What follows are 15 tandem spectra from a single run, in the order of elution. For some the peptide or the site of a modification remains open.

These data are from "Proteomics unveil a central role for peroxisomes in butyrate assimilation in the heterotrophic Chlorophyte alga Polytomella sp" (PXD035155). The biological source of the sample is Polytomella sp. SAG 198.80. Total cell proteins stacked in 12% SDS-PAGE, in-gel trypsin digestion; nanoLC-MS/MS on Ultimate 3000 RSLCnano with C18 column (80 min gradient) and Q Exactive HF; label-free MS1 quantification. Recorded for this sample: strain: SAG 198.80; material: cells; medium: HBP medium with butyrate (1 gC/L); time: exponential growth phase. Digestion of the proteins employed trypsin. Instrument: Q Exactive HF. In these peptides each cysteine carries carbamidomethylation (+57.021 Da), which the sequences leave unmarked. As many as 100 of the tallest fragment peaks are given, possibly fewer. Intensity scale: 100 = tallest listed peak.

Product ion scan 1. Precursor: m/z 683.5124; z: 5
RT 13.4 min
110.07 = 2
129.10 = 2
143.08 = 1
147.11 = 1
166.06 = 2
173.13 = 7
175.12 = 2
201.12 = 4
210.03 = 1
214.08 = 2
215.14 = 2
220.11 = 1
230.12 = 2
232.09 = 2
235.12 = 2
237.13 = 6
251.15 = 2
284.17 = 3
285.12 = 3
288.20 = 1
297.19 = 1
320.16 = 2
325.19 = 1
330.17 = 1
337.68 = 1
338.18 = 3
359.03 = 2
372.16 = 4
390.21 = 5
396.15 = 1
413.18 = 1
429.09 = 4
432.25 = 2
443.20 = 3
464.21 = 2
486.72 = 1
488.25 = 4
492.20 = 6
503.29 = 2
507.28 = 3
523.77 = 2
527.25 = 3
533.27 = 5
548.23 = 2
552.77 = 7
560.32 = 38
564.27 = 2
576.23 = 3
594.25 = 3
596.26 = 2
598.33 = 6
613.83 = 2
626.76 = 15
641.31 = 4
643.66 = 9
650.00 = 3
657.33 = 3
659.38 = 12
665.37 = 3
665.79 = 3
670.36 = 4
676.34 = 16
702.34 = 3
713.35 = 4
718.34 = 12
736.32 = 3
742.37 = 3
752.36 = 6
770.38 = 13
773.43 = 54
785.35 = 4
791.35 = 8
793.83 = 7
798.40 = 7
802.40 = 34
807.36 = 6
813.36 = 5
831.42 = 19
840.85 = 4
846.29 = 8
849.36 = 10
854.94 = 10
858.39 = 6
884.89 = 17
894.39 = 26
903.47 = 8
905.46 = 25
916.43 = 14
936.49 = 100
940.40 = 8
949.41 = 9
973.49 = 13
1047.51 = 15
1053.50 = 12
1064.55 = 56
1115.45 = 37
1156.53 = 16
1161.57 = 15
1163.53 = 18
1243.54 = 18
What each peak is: no assignments
Candidate sequences: unassigned

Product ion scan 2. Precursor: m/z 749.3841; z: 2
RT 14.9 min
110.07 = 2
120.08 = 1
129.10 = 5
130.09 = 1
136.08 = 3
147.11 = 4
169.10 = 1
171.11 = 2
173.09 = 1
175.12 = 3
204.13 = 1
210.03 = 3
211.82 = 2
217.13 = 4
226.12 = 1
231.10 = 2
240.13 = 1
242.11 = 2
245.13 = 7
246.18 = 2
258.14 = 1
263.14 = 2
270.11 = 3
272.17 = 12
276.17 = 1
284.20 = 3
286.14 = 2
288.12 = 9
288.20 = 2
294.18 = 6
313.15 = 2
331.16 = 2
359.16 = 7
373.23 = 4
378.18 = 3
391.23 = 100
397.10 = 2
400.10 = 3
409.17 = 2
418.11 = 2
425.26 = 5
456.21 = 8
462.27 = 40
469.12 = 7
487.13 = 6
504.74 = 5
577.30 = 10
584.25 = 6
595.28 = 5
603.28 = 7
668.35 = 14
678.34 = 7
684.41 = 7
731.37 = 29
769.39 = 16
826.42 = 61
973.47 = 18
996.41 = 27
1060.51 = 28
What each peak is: no assignments
Candidate sequences: no confident match

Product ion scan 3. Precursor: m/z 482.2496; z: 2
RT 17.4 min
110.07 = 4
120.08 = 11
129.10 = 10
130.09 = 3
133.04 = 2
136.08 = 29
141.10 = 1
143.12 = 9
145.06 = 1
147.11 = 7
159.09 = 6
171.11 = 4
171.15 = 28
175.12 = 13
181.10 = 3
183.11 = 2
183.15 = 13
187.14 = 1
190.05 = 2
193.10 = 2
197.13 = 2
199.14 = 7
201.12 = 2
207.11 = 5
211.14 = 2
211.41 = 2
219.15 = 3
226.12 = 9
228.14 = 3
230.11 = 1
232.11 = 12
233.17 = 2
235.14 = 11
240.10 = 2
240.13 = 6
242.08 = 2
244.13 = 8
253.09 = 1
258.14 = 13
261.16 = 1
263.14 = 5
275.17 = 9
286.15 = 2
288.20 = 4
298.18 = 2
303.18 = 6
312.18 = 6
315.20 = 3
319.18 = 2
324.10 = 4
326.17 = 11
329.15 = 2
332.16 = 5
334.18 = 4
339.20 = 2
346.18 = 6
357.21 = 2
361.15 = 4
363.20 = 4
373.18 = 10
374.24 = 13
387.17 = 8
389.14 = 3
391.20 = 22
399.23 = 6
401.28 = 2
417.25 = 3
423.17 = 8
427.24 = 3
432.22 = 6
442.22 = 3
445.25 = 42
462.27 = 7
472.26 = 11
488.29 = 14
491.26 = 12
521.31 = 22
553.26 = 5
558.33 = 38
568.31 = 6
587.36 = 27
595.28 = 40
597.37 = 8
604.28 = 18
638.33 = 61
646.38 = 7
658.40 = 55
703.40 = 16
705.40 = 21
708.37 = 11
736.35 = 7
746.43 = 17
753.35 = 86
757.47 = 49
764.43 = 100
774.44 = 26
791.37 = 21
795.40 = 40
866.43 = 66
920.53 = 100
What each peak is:
175.12 y(1)
491.26 y(4)
638.33 y(5)
753.35 y(6)
866.43 y(7)
211.14 b(2)
326.17 b(3)
373.18 y(3)-NH3
183.15 a(2)
298.18 a(3)
120.08 immonium F
Candidate sequences: {"PLDFTTNR": "outside chance", "[Acetyl]-M[Oxidation]QSSAILR": "outside chance"}
Another sequence also explains some of the peaks.
Likely also present: VYCVYVAVGQKR, charge 3, m/z 481.26; its peaks: b(2) 263.14, b(3) 423.17, y(4) 488.29, y(5) 587.36, y(6) 658.40, y(7) 757.47, y(8) 920.53

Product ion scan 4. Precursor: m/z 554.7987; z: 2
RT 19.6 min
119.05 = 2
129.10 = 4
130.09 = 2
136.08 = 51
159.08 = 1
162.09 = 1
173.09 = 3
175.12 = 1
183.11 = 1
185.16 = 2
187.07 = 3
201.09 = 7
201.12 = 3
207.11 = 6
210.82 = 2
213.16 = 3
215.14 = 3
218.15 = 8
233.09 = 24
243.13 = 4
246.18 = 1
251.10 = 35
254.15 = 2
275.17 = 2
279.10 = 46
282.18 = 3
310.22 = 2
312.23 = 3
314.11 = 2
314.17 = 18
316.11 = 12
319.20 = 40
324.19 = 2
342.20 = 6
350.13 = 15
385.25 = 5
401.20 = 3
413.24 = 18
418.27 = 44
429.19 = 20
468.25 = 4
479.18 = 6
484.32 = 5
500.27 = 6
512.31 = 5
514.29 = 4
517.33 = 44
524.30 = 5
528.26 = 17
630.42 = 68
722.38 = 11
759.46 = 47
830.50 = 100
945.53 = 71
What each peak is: no assignments
Candidate sequences: no reliable match

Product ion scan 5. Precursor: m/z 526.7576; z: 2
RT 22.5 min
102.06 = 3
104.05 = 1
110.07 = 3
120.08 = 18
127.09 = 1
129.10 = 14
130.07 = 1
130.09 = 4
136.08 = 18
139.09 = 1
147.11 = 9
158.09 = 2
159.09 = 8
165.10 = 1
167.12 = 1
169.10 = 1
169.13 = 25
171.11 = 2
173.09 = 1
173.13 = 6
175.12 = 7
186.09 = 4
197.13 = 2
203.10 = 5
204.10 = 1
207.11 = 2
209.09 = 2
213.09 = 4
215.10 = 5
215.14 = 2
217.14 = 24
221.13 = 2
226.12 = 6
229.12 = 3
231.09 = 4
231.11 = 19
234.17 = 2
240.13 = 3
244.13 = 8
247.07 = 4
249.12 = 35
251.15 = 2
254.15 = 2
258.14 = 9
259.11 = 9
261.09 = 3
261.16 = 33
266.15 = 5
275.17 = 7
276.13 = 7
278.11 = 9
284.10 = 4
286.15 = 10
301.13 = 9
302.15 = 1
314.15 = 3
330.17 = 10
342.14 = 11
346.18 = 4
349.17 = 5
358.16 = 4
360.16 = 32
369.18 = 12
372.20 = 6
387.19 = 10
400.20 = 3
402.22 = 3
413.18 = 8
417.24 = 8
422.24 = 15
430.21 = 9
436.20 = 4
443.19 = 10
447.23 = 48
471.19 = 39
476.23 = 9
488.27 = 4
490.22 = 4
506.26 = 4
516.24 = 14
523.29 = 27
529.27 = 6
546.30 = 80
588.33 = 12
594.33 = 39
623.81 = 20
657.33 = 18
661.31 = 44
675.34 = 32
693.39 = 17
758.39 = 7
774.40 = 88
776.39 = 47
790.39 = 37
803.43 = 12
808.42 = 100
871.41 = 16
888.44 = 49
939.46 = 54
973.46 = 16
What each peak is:
147.11 y(1)
261.16 y(2)
447.23 y(3)
546.30 y(4)
675.34 y(5)
776.39 y(6)
129.10 y(1)-H2O
130.09 y(1)-NH3
244.13 y(2)-NH3
430.21 y(3)-NH3
529.27 y(4)-NH3
657.33 y(5)-H2O
758.39 y(6)-H2O
259.11 b(2)-H2O
360.16 b(3)-H2O
102.06 a(1)
249.12 a(2)
330.17 internal-TEV
400.20 internal-VWN
516.24 internal-TEVW
120.08 immonium F
159.09 immonium W
Candidate sequences: {"EFTEVWNK": "secure"}

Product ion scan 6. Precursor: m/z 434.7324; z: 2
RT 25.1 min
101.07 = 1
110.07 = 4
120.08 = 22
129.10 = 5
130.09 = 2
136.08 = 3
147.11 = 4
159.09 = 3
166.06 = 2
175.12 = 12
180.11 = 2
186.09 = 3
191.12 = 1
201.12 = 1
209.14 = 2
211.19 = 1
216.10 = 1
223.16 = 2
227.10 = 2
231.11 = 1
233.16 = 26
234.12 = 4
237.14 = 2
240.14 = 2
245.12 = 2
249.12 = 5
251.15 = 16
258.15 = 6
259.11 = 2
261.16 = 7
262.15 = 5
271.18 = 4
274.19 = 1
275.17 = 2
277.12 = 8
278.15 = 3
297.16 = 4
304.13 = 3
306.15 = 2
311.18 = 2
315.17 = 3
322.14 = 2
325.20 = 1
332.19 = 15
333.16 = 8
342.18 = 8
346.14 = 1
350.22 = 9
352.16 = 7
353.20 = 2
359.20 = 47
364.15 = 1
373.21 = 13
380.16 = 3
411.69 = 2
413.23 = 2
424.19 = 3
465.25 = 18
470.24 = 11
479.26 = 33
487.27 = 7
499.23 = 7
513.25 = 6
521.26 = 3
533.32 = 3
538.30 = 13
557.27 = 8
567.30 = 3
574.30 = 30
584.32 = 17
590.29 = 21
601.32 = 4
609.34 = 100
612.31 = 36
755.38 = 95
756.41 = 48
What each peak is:
147.11 y(1)
275.17 y(2)
332.19 y(3)
479.26 y(4)
240.14 y(4)^2
755.38 y(6)
261.16 b(2)
129.10 y(1)-H2O
130.09 y(1)-NH3
258.15 y(2)-NH3
315.17 y(3)-NH3
590.29 y(5)-H2O
233.16 a(2)
333.16 internal-FGQ
424.19 internal-FEF
101.07 immonium Q
120.08 immonium F
Candidate sequences: {"LFEFGQK": "probable"}
Likely also present: LHVDFLSQPSR, charge 3, m/z 433.57; its peaks: y(1) 175.12, b(2) 251.15, y(2) 262.15, b(3) 350.22, y(3) 359.20, b(4) 465.25, y(5) 574.30, b(5) 612.31

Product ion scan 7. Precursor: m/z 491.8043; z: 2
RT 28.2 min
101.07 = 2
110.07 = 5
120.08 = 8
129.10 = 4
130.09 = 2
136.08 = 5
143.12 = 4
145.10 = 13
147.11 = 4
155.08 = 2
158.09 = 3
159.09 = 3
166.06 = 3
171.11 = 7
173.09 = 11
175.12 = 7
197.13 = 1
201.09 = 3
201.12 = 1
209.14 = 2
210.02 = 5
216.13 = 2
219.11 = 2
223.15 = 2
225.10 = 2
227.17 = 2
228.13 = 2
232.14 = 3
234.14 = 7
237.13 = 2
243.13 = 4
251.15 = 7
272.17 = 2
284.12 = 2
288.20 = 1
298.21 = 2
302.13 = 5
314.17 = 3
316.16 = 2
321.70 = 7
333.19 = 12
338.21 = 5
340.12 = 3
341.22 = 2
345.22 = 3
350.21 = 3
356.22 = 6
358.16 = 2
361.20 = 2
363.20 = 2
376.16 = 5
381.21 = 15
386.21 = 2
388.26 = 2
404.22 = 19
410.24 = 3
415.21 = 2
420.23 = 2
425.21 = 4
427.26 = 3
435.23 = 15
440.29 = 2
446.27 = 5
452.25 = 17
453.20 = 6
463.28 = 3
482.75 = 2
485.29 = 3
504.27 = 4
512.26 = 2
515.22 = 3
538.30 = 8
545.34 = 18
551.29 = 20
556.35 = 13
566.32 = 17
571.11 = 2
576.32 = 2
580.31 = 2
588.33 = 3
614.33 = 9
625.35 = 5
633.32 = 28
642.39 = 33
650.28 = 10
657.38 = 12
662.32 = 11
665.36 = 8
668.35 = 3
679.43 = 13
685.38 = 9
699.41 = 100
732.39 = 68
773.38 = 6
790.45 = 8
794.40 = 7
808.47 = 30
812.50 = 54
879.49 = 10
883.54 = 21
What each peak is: no assignments
Candidate sequences: unknown

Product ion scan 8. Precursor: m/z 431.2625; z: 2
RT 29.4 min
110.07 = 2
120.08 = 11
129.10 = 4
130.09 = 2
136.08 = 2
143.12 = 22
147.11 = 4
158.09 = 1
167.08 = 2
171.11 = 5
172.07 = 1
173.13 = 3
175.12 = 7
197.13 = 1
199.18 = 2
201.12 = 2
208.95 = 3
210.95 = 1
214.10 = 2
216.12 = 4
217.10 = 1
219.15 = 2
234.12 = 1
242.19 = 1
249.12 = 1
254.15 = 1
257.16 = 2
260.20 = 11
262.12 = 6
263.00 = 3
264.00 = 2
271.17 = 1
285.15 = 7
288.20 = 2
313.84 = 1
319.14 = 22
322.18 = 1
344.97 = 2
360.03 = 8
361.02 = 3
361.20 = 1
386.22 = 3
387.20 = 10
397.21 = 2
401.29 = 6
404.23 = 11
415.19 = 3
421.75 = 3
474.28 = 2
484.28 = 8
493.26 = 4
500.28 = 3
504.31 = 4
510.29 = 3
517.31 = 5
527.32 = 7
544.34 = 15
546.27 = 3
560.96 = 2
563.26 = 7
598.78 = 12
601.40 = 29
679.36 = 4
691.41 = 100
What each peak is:
147.11 y(1)
260.20 y(2)
544.34 y(5)
691.41 y(6)
171.11 b(2)
129.10 y(1)-H2O
130.09 y(1)-NH3
242.19 y(2)-H2O
527.32 y(5)-NH3
415.19 b(4)-NH3
143.12 a(2)
172.07 internal-NG
234.12 internal-FN-CO
262.12 internal-FN
285.15 internal-NGL
319.14 internal-FNG
120.08 immonium F
Candidate sequences: {"AVFNGLLK": "uncertain"}

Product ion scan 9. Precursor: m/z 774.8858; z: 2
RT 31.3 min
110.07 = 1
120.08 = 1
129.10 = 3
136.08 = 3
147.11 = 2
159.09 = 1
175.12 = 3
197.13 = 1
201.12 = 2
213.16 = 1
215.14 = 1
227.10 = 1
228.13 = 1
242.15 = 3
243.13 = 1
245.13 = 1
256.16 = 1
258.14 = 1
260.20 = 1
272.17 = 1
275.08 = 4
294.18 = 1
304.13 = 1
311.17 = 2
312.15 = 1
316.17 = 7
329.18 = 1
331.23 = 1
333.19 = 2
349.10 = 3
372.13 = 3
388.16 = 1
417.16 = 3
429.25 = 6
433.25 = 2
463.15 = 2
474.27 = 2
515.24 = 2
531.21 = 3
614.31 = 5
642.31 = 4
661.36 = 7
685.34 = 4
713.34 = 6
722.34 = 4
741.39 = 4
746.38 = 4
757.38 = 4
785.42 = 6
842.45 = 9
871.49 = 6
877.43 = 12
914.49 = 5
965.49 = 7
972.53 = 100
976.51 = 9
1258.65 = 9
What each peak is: no assignments
Candidate sequences: no reliable match

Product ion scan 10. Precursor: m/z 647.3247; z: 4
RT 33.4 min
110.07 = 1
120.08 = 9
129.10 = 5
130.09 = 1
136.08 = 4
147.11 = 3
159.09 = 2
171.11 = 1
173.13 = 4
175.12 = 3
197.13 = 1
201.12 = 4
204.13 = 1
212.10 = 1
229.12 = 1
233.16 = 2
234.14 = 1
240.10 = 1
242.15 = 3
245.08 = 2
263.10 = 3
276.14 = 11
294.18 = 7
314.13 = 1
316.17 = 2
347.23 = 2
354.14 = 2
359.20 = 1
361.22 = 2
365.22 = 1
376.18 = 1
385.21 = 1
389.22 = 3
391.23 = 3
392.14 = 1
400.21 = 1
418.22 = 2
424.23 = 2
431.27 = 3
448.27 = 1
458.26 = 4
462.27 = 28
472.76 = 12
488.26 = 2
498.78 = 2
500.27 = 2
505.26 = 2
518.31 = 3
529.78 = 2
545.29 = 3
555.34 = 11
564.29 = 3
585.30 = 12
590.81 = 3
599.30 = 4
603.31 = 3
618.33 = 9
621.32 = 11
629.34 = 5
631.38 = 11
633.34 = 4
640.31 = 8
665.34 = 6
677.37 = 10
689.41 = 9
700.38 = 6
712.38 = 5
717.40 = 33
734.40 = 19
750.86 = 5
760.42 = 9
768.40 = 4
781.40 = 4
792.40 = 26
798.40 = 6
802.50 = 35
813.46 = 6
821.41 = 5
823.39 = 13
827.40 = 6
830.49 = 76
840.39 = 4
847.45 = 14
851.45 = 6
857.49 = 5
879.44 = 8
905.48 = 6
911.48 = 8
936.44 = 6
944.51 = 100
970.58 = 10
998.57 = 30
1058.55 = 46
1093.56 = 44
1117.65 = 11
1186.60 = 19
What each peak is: no assignments
Candidate sequences: no reliable match

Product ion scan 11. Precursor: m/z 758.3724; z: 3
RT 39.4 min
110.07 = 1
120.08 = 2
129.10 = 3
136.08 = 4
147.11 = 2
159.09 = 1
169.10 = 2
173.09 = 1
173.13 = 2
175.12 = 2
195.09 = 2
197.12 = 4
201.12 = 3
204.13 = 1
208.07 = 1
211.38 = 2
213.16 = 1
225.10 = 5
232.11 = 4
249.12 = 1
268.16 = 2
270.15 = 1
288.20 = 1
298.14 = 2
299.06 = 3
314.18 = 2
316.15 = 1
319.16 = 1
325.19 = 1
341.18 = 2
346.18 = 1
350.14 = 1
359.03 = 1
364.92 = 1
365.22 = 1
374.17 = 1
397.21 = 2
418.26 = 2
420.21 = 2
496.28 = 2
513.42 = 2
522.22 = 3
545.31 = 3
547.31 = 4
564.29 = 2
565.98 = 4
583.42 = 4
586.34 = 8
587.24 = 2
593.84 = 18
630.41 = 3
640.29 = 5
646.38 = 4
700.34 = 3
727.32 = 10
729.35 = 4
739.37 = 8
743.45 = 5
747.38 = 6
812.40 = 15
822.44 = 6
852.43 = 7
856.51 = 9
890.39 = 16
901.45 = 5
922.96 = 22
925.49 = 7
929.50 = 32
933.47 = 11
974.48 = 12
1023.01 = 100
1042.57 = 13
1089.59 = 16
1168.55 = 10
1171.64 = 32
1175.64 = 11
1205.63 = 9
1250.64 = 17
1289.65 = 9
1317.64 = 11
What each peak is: no assignments
Candidate sequences: unidentified

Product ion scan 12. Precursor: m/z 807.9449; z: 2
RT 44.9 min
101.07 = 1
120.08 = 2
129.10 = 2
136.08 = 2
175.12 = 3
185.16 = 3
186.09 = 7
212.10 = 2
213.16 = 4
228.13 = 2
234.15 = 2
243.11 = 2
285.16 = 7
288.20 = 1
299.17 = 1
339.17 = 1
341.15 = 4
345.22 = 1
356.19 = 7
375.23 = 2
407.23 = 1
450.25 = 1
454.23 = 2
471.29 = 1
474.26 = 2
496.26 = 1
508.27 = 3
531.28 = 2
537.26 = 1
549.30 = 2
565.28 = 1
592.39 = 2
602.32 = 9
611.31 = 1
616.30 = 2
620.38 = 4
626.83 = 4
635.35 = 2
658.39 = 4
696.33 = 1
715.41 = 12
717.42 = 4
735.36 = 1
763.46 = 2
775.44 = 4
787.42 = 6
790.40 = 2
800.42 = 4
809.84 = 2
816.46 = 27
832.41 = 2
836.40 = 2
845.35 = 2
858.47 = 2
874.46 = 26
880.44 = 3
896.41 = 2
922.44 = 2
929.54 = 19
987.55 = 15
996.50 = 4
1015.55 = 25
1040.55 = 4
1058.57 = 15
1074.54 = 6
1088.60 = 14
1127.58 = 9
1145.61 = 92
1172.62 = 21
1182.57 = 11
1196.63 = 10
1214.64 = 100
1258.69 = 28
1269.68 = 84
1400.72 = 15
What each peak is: no assignments
Candidate sequences: unidentified

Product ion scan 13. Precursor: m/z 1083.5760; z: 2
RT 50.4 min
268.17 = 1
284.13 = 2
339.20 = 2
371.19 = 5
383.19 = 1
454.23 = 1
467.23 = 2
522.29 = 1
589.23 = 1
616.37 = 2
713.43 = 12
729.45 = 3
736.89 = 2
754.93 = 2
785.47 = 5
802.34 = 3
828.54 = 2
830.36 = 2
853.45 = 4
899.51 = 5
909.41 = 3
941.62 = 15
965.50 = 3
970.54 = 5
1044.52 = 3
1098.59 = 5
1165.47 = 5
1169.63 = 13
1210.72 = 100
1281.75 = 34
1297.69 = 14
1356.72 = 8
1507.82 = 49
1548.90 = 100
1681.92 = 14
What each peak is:
616.37 y(5)
729.45 y(6)
828.54 y(7)
941.62 y(8)
1210.72 y(11)
1281.75 y(12)
1548.90 y(15)
268.17 internal-PGL
339.20 internal-PGLA
383.19 internal-PGDL
Candidate sequences: {"GEAGSSEPGLAPGDLVLTINIR": "probable"}

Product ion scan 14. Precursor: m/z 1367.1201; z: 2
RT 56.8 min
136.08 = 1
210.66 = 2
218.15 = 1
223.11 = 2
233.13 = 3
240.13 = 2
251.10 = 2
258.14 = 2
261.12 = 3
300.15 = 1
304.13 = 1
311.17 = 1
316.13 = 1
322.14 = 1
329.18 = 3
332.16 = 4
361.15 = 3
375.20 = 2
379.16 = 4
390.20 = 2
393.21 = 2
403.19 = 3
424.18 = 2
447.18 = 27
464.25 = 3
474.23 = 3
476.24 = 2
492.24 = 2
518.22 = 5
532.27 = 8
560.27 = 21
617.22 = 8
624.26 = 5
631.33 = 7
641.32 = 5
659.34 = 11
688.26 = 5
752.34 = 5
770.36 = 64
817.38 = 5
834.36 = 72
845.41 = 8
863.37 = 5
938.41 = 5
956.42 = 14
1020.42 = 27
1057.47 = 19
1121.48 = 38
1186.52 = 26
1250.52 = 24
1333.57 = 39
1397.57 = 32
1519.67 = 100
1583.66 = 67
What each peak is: no assignments
Candidate sequences: no reliable match

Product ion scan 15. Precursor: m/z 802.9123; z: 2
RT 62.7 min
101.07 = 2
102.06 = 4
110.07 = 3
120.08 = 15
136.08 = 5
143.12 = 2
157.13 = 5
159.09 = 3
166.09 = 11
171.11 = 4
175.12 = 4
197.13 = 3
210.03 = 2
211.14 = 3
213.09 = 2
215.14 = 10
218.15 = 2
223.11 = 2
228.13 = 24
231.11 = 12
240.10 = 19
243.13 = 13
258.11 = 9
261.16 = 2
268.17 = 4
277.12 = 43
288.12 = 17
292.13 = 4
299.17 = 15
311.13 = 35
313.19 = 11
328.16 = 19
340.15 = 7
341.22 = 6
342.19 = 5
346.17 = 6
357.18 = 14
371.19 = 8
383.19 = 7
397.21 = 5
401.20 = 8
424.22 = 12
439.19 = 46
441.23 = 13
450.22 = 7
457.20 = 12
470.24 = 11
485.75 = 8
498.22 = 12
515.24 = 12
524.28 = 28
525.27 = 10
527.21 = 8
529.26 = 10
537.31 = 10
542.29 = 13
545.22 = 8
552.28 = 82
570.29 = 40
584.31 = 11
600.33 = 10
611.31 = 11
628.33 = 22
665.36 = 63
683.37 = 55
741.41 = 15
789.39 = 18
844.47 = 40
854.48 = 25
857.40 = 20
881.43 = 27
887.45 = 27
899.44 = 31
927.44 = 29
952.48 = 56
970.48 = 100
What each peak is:
166.09 y(1)
258.11 b(2)
457.20 b(4)
570.29 b(5)
683.37 b(6)
899.44 b(8)
970.48 b(9)
277.12 y(2)-H2O
240.10 b(2)-H2O
311.13 b(3)-H2O
439.19 b(4)-H2O
552.28 b(5)-H2O
665.36 b(6)-H2O
881.43 b(8)-H2O
952.48 b(9)-H2O
102.06 a(1)
542.29 a(5)
215.14 internal-LE-CO
228.13 internal-LN
243.13 internal-LE
288.12 internal-SEA
299.17 internal-ALN
313.19 internal-AQL
328.16 internal-QAQ
341.22 internal-LNL
357.18 internal-NLE
401.20 internal-ISEA
101.07 immonium Q
120.08 immonium F
Candidate sequences: {"EQAQLISEALNLEF": "secure"}